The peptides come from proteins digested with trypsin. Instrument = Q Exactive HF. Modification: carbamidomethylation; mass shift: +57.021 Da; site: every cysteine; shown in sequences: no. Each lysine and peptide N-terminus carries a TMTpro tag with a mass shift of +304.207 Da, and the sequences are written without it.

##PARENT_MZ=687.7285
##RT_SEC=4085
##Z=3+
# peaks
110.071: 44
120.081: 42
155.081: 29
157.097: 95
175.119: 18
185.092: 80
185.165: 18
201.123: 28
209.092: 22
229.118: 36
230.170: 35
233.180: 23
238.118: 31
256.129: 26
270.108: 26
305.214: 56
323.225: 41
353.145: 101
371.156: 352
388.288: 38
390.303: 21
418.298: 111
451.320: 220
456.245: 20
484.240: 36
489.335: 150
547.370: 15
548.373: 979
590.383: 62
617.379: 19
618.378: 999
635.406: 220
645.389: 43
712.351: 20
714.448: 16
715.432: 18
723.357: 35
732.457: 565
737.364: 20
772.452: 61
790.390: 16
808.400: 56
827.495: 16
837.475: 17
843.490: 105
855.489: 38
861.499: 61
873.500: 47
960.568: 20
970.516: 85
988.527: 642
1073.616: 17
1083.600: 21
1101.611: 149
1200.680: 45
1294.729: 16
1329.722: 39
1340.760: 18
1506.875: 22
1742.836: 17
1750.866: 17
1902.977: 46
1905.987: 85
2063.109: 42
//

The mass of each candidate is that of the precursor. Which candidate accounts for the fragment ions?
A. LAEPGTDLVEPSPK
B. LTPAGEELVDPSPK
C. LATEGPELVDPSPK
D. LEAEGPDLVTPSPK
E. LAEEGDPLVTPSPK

A

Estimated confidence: very strong
Identified fragments:
* 155.081 = int. PG
* 157.097 = int. PS-CO
* 185.092 = int. PS
* 201.123 = int. DL-CO
* 229.118 = int. DL
* 238.118 = int. PGT-H2O
* 256.129 = int. PGT
* 305.214 = tag ion
* 371.156 = int. PGTD
* 390.303 = a1
* 418.298 = b1
* 451.320 = y1
* 484.240 = int. PGTDL
* 489.335 = b2
* 548.373 = y2
* 590.383 = a3
* 618.378 = b3
* 635.406 = y3
* 714.448 = y4-H2O
* 715.432 = b4
* 732.457 = y4
* 772.452 = b5
* 843.490 = y5-H2O
* 855.489 = b6-H2O
* 861.499 = y5
* 873.500 = b6
* 960.568 = y6
* 970.516 = b7-H2O
* 988.527 = b7
* 1073.616 = a8
* 1083.600 = b8-H2O
* 1101.611 = b8
* 1200.680 = b9
* 1329.722 = b10